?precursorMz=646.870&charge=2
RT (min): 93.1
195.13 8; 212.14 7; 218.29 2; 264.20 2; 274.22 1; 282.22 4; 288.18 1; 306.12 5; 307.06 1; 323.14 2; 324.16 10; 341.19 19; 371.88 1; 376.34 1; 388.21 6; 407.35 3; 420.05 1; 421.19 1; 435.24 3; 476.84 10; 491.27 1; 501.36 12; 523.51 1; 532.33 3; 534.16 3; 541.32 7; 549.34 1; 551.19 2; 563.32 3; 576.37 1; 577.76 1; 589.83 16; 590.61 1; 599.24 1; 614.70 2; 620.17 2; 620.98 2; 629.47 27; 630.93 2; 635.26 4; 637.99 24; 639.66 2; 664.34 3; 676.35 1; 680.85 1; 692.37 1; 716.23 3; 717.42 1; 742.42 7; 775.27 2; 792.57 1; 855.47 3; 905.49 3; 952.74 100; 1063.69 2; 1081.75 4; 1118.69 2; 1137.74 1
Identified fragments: {"y3": 388.21, "y4": 501.36, "y5": 629.47, "y6": 742.42, "y7": 855.47, "y8": 952.74, "y8^2": 476.84, "y9": 1081.75, "y9^2": 541.32, "y10^2": 589.83, "b2": 212.14, "b3": 341.19, "b5": 551.19, "b6": 664.34, "b8": 905.49, "y9-H2O": 1063.69, "y9-H2O^2": 532.33, "b2-NH3": 195.13, "b3-H2O": 323.14, "b3-NH3": 324.16, "b5-NH3": 534.16, "precursor-H2O^2": 637.99}
Top hit: NPEPLLQLNVR
Reliability: confident
Share of listed intensity explained: 81%; Bonds covered: 8 of 10; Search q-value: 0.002; Source protein: Formimidoyltransferase-cyclodeaminase (PAPYR_10839, A0ABQ8U6W1); Protein positions: 328-338; Taxon: Paratrimastix pyriformis

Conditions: The sample was obtained from Paratrimastix pyriformis. Recorded for this sample: material: cells; tmt channels: differential centrifugation subcellular fractions (LOPIT). Digest: trypsin. Spectra were recorded on Orbitrap Fusion using CID fragmentation. Fragment m/z values are accurate only to about 0.5.